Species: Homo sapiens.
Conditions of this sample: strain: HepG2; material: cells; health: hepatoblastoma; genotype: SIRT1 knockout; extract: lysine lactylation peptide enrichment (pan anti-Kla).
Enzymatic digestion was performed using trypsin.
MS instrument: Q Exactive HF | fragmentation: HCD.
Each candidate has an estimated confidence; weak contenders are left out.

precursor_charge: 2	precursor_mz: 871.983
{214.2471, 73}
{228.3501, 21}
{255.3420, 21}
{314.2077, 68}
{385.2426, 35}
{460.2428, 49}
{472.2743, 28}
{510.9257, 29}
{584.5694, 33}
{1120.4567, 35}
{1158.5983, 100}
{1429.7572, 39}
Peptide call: IK[+72.0211]ASLPSSEVAKPSEK [possible]
Measured neutral mass: 1741.951 Da
Peak labels:
314.2077: b_2
385.2426: b_3
460.2428: y_4
472.2743: b_4
1158.5983: y_11
1429.7572: y_14